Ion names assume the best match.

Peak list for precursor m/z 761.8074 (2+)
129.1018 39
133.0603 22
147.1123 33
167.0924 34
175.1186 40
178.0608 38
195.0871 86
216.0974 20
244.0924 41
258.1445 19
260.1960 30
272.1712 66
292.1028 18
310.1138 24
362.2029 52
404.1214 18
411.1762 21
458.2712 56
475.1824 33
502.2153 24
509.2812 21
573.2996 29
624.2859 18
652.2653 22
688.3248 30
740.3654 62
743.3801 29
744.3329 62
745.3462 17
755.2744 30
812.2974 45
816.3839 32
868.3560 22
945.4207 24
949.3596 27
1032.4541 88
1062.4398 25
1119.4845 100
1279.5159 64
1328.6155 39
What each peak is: [(175.1186, "y1+"), (272.1712, "y2+"), (458.2712, "y4+"), (573.2996, "y5+"), (688.3248, "y6+"), (816.3839, "y7+"), (945.4207, "y8+"), (1032.4541, "y9+"), (1119.4845, "y10+"), (1279.5159, "y11+"), (244.0924, "b2+"), (404.1214, "b3+"), (216.0974, "a2+")]
Candidate: DQC(cam)SSEQDDSVPR, 0.99
Share of listed intensity explained: 40%
Bonds covered: 10 of 12
Protein match: Glyceraldehyde 3-phosphate dehydrogenase NAD(P) binding domain-containing protein (g.25440, A0A1B6EKT3)
Position in protein: 109-121
Measured neutral mass: 1521.600 Da
Likely co-fragmented peptide: GHDENVC(cam)HLVSQK (2+, m/z 761.86): y1+ 147.1123, b2+ 195.0871, b3+ 310.1138, y3+ 362.2029, b6+ 652.2653, b7+ 812.2974, b8+ 949.3596, b9+ 1062.4398, y11+ 1328.6155

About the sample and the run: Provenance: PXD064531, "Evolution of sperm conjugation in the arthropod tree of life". Experimental condition: organism: Cuerna striata; material: spermatostyles (pooled from several males); extract: SDS-PAGE gel slice, in-gel tryptic digest; fraction: gel slice 3. Enzymatic digestion was performed using trypsin. The measurements were made on Orbitrap Fusion Lumos.